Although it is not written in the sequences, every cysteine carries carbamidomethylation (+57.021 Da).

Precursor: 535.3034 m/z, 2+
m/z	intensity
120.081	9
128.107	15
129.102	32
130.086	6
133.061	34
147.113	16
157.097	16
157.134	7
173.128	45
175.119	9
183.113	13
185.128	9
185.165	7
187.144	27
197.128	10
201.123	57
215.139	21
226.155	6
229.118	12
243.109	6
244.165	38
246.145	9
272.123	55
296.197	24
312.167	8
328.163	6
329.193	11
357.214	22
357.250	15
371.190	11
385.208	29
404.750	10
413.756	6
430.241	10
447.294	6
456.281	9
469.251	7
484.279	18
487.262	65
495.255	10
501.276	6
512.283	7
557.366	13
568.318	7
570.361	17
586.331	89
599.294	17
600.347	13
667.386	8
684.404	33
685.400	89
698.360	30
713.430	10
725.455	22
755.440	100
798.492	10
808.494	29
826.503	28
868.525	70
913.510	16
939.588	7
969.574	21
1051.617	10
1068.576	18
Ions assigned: 129.10: a2, 157.10: b2, 175.12: y1, 272.12: b3, 312.17: y3-NH3, 329.19: y3, 357.21: a4, 385.21: b4, 430.24: y4, 456.28: a5, 469.25: y5-H2O, 484.28: b5, 487.26: y5, 568.32: y6-H2O, 586.33: y6, 667.39: y7-H2O, 685.40: y7, 913.51: y9
Leading candidate: GVDIVVGTPGR [0.99]
PTMs: none; Molecular formula: C46H80N14O15; Calculated mass: 1068.5928 Da; Mass error: -0.5 ppm; Share of listed intensity explained: 36%

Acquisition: Source organism: Nicotiana benthamiana. The sample: material: leaf nuclear fractions and isolated Cajal bodies; extract: fluorescence-activated sorted nuclei and particles, crosslink reversed; method: label-free, Orbitrap Exploris 480, top20 HCD; pooled peak list. The digestion used trypsin. Processing: isotope clusters collapsed and converted to charge 1; other peaks left as measured.